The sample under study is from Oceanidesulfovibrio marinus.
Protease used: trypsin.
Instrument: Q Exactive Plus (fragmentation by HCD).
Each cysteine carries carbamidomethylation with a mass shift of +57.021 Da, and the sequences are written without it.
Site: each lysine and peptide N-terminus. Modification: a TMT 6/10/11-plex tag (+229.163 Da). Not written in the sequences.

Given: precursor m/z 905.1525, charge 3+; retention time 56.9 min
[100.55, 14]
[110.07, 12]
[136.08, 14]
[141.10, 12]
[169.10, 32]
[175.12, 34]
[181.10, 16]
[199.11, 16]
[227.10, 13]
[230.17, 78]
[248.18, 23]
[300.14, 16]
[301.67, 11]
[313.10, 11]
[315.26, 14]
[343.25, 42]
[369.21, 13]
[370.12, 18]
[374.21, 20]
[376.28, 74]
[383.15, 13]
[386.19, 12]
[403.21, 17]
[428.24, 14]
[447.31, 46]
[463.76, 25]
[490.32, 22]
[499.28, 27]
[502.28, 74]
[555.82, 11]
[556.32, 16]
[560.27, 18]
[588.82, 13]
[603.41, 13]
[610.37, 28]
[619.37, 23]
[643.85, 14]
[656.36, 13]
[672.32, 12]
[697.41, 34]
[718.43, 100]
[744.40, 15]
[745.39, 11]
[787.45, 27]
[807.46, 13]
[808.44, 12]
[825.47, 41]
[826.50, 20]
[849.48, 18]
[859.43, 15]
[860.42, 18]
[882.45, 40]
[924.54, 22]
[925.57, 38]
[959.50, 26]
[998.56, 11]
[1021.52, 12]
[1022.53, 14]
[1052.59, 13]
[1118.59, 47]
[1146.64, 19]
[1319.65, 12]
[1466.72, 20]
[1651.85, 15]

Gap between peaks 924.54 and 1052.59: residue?
gap=128.05; residue=glutamine (Q); residue mass=128.06

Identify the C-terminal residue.
Lysine, written K.

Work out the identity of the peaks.
376.28: y1 | 447.31: y2 | 610.37: y3 | 697.41: y4 | 825.47: y5 | 924.54: y6 | 1052.59: y7 | 619.37: b3 | 718.43: b4 | 1118.59: b8 | 807.46: y5-H2O | 808.44: y5-NH3 | 300.14: internal PAM | 672.32: internal PAMLMQ | 136.08: Imm-Y | 230.17: intact tag

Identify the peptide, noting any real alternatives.
FELVPSSEPAMLMQVQSYAK
Confidence: confident
Other possibilities: nothing close

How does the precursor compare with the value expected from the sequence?
The theoretical m/z is 905.1497, which gives an error of +3.1 ppm.

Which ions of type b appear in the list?
b3, b4 and b8.

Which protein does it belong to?
ABC transporter substrate-binding protein (E8L03_18660, A0ABX6NM77), residues 173 to 192; number of other genes with the same peptide: 1.

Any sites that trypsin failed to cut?
Missed cleavages: none.